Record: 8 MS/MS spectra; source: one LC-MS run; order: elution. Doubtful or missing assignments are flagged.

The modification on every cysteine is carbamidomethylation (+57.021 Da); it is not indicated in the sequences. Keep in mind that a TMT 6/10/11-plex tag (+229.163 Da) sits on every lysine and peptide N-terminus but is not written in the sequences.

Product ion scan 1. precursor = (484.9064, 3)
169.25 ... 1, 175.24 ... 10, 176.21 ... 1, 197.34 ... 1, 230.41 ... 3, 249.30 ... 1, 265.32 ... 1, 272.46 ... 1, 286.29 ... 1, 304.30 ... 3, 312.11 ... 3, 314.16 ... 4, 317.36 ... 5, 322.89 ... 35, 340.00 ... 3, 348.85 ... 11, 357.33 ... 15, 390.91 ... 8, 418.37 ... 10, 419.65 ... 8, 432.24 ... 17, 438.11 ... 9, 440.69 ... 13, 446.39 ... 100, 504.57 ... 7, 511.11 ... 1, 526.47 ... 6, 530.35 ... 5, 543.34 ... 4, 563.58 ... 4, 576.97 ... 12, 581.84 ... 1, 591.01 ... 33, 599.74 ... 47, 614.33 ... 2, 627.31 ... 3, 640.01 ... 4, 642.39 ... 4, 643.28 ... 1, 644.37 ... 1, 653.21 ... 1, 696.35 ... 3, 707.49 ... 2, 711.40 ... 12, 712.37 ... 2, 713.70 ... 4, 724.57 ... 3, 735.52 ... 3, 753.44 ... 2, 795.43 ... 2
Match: SEPVS(ph)PSRER, 95%
Chemical formula: C54[13C]4H99N17[15N]O23P | Precursor error: +0.1 ppm | Neutral mass: 1451.697 Da
Fragment annotation: 175.24: y1, 304.30: y2, 317.36: b1, 322.89: y5^2, 357.33: y6-H3PO4^2, 418.37: a2, 446.39: b2, 504.57: y8^2, 526.47: b8-H3PO4^2, 530.35: y4-NH3, 543.34: b3, 591.01: b9-H3PO4^2, 640.01: b9^2, 642.39: b4, 643.28: b4 13C, 711.40: b5-H3PO4, 712.37: b5-H3PO4 13C

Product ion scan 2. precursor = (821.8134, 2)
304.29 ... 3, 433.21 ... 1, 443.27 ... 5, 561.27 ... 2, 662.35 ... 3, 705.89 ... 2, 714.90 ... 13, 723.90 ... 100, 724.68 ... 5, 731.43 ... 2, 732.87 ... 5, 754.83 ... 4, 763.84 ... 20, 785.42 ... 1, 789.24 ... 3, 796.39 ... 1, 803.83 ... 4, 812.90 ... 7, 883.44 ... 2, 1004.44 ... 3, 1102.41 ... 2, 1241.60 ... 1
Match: S(ph)GSGS(ph)ESTGAEER, 25% / SGS(ph)GS(ph)ESTGAEER, 25% / SGS(ph)GSES(ph)TGAEER, 20% / S(ph)GSGSES(ph)TGAEER, 20%
The site of the modification is ambiguous.
Neutral mass: 1641.612 Da
Fragment annotation for the first candidate: 304.29: y2, 433.21: y3, 443.27: b3-H3PO4, 561.27: y5, 662.35: y6, 731.43: y7-H2O, 796.39: b6-H3PO4, 812.90: precursor-H2O^2, 883.44: b7-H3PO4, 1004.44: y10-H3PO4, 1102.41: y10, 1241.60: b11-H3PO4

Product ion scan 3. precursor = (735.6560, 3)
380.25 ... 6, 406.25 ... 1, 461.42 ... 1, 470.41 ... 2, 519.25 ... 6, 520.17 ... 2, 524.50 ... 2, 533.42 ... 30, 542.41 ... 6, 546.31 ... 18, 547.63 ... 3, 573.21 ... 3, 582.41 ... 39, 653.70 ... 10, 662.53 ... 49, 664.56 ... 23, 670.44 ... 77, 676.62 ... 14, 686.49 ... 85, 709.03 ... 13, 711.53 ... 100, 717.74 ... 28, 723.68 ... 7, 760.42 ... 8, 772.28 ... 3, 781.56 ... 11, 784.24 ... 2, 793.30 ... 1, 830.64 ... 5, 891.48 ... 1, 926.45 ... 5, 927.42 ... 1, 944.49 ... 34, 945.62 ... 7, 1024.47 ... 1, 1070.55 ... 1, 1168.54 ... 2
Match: GGSDGT(ph)PRGS(ph)PSPASVSSGR, 65% / GGSDGT(ph)PRGSPS(ph)PASVSSGR, 20%
The site of the modification is ambiguous.
Neutral mass: 2203.946 Da
Fragment annotation for the first candidate: 406.25: y4, 519.25: b8^2, 546.31: b4, 582.41: b10-H3PO4^2, 653.70: y13-H2O^2, 662.53: y14-H3PO4^2 or y13^2, 686.49: b6-H3PO4, 711.53: y14^2, 723.68: b12^2, 760.42: y8, 772.28: b13^2, 781.56: y16-H3PO4^2, 830.64: y16^2, 926.45: y10-H2O, 927.42: y10-H2O 13C, 944.49: y10, 945.62: y10 13C, 1070.55: y12-H3PO4, 1168.54: y12

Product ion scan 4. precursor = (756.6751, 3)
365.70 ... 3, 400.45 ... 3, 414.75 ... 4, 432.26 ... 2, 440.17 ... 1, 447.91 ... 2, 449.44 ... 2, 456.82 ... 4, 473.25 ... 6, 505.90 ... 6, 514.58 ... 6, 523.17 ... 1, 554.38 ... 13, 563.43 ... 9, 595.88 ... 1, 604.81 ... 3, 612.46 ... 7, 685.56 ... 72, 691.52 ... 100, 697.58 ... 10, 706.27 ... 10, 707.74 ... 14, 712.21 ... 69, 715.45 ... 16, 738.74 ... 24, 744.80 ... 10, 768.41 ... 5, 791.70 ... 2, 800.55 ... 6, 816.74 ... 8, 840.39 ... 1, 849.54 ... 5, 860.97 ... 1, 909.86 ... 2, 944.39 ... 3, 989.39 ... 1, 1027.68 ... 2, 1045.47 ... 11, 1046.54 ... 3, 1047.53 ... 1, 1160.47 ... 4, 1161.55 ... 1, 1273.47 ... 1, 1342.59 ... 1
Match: SSS(ph)TRS(ph)IDTQTPSVQER, 40% / S(ph)SSTRS(ph)IDTQTPSVQER, 30% / SS(ph)STRS(ph)IDTQTPSVQER, 15% / SSST(ph)RS(ph)IDTQTPSVQER, 5%
The site of the modification is ambiguous.
Neutral mass: 2267.003 Da
Fragment annotation for the first candidate: 365.70: b5-H3PO4^2, 414.75: b5^2, 473.25: b3-H3PO4, 505.90: b7-H3PO4^2, 563.43: b8-H3PO4^2, 612.46: b8^2, 712.21: y12-H2O^2 or y12-NH3^2, 715.45: y6, 768.41: b11-H2O^2, 800.55: y14-H3PO4^2, 816.74: b12-H2O^2, 849.54: y14^2, 944.39: y8, 1045.47: y9, 1046.54: y9 13C, 1160.47: y10, 1161.55: y10 13C, 1342.59: y12-H3PO4

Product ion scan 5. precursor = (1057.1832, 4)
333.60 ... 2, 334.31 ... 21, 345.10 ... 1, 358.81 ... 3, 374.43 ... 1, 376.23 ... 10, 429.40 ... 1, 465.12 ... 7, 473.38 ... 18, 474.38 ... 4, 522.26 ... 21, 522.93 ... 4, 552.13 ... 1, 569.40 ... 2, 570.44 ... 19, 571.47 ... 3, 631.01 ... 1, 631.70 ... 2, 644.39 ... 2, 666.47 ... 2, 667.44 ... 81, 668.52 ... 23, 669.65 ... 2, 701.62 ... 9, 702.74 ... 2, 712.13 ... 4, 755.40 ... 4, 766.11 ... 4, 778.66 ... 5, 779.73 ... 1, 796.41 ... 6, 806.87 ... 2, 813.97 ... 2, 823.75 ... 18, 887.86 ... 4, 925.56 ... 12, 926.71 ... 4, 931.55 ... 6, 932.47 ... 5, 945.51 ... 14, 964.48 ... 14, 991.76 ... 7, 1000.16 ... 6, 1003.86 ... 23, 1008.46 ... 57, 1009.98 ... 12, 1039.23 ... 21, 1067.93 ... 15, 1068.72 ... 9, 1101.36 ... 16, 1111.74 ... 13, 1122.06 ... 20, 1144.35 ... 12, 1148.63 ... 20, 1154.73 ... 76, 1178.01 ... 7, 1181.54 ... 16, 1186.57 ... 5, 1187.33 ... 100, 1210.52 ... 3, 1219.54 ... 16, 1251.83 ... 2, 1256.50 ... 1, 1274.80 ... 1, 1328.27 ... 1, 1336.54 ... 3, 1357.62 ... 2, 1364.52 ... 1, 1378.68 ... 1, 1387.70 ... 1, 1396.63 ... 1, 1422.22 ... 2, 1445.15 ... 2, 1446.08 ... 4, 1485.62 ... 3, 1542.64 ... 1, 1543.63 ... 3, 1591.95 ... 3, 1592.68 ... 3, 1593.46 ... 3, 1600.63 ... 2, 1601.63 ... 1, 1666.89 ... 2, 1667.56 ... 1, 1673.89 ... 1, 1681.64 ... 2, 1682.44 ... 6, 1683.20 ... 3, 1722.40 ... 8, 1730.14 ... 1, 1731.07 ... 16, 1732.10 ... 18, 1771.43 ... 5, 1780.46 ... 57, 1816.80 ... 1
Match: KEPDDSRDEDEDEDES(ph)SEEDS(ph)EDEEPPPK, 40% / KEPDDSRDEDEDEDESS(ph)EEDS(ph)EDEEPPPK, 35% / KEPDDSRDEDEDEDES(ph)S(ph)EEDSEDEEPPPK, 20%
The site of the modification is ambiguous.
Neutral mass: 4224.704 Da
Fragment annotation for the first candidate: 334.31: y4^2, 358.81: b2^2, 376.23: y1, 465.12: b4^2, 473.38: y2, 474.38: y2 13C, 522.26: b5^2, 570.44: y3, 571.47: y3 13C, 667.44: y4, 668.52: y4 13C, 701.62: b8^2, 766.11: b9^2, 823.75: b10^2, 925.56: y6, 926.71: y6 13C, 931.55: b20-H3PO4^3, 945.51: b12^2, 964.48: b20^3, 1009.98: b13^2, 1067.93: b14^2, 1101.36: b23^3, 1111.74: b24-H3PO4^3, 1144.35: b24^3, 1154.73: b25-H3PO4^3, 1187.33: b25^3, 1210.52: b17-H3PO4^2, 1219.54: b26^3 or b27-H3PO4^3, 1336.54: y9, 1731.07: b25-H3PO4^2, 1780.46: b25^2

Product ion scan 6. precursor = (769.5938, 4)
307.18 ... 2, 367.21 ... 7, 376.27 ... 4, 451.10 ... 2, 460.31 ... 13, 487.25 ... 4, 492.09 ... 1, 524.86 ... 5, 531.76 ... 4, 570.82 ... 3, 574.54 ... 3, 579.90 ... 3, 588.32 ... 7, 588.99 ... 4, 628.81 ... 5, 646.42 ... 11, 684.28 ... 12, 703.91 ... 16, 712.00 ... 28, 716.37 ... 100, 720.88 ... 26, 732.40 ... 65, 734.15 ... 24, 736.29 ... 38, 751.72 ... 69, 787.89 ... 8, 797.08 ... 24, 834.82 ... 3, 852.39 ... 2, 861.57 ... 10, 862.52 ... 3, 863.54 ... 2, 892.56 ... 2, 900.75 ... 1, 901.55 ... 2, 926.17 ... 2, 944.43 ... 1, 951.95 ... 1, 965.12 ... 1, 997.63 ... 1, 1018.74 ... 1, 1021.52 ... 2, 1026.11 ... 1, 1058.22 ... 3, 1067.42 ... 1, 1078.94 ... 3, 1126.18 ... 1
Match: TGVTS(ph)TSDS(ph)EEEGDDQEGEKK, 35% / TGVTS(ph)TS(ph)DSEEEGDDQEGEKK, 20% / TGVTSTS(ph)DS(ph)EEEGDDQEGEKK, 15% / TGVTST(ph)SDS(ph)EEEGDDQEGEKK, 10%
The site of the modification is ambiguous.
Neutral mass: 3074.346 Da
Fragment annotation for the first candidate: 367.21: y2^2, 376.27: y1, 460.31: y4^2, 487.25: b3, 524.86: y5^2, 531.76: y10^3, 588.32: b4, 588.99: y6^2, 628.81: b10-H3PO4^2, 646.42: y7^2, 703.91: y8^2, 712.00: y14^3, 732.40: y9^2, 787.89: y10-H2O^2, 797.08: y10^2, 861.57: y11^2, 926.17: y12^2, 1078.94: b17^2

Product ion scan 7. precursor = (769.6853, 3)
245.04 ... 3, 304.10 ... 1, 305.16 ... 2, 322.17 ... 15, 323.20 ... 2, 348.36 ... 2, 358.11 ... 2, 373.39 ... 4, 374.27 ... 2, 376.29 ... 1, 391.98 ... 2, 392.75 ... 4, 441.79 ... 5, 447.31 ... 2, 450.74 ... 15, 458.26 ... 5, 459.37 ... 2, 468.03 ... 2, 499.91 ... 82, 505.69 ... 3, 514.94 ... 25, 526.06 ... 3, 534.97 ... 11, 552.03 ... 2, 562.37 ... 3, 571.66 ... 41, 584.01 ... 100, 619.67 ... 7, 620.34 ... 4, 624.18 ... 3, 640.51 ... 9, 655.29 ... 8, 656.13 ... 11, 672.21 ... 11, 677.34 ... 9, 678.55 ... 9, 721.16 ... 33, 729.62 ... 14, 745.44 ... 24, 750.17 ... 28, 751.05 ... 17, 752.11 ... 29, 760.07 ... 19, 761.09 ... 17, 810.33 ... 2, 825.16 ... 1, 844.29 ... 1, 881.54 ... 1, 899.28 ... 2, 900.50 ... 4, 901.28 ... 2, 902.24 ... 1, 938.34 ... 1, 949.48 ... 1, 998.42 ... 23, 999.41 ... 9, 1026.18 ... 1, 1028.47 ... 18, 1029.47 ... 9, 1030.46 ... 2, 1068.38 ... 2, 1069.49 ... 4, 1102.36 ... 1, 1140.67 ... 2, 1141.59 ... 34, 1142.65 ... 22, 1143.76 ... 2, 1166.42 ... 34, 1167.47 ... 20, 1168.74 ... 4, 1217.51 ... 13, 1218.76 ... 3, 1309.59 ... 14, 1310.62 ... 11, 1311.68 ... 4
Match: DLPTGADELPAPGS(ph)PEM(ox)ER, 99%
Chemical formula: C91[13C]4H153N23[15N]O38PS | Precursor error: +0.0 ppm | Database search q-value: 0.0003 | Neutral mass: 2306.034 Da
Fragment annotation: 458.26: b2, 459.37: b2 13C, 499.91: y8^2, 514.94: b8^2, 534.97: y10-H3PO4^2 or y9^2, 571.66: b9^2, 584.01: y10^2, 640.51: y11^2, 655.29: b11^2, 656.13: b4 or y12-H3PO4^2, 677.34: y5, 900.50: y8-H3PO4, 998.42: y8, 999.41: y8 13C, 1028.47: b8, 1029.47: b8 13C, 1068.38: y10-H3PO4, 1069.49: y9, 1141.59: b9, 1142.65: b9 13C, 1166.42: y10, 1167.47: y10 13C, 1309.59: b11, 1310.62: b11 13C

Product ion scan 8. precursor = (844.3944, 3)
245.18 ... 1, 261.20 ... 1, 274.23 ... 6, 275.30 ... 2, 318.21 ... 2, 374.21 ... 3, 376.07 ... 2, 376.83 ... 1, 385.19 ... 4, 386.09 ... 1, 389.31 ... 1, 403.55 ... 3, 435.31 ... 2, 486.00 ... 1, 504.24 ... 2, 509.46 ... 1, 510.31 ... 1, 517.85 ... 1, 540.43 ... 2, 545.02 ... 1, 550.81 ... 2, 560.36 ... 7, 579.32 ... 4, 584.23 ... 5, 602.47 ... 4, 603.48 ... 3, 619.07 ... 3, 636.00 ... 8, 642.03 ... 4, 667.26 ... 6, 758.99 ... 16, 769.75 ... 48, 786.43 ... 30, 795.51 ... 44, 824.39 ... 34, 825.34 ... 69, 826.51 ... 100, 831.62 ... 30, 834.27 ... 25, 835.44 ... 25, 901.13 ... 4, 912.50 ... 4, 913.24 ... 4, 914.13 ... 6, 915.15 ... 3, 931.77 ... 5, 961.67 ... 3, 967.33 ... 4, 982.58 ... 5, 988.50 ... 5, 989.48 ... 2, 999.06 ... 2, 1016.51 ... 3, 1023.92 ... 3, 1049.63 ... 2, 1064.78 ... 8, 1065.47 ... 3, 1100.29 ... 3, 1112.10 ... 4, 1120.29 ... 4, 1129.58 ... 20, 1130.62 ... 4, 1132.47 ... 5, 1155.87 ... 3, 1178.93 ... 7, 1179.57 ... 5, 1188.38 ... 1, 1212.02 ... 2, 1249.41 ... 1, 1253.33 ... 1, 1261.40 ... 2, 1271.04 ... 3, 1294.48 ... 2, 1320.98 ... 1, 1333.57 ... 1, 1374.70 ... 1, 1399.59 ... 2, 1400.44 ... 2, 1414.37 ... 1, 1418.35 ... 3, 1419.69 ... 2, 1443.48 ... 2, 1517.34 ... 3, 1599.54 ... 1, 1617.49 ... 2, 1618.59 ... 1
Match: GSPLNAAPYGIES(ph)MSQDTEVR, 65% / GSPLNAAPYGIESMS(ph)QDTEVR, 35%
The site of the modification is ambiguous.
Neutral mass: 2530.161 Da
Fragment annotation for the first candidate: 274.23: y2, 374.21: b2, 504.24: y4, 579.32: b10^2, 584.23: b4, 636.00: b11^2, 667.26: y12-H3PO4^2, 769.75: b6, 834.27: y7, 1064.78: b18^2, 1129.58: b19^2, 1132.47: y9

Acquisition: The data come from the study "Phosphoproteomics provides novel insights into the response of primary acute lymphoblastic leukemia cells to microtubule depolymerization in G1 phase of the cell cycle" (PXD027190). The sample under study is from Homo sapiens. The study asks which protein expression and phosphorylation changes follow microtubule depolymerization by vincristine in G1-phase primary acute lymphoblastic leukemia cells. Elutriated G1 cells were treated with vehicle or vincristine for 12 h, with or without palbociclib pretreatment to block death induction, in biological triplicate and measured by TMT-multiplexed phosphoproteomics and total proteomics. The sample: strain: ALL-5 primary acute lymphoblastic leukemia cells; material: cells (G1 phase, elutriated); health: acute lymphoblastic leukemia; medium: Iscove's Modified Dulbecco's Medium with supplements; extract: phosphopeptide enriched (TiO2 and Fe-NTA). The sample was digested using trypsin. Acquired on Orbitrap Fusion Lumos. Fragments were measured at unit resolution, so match them within 0.5 m/z.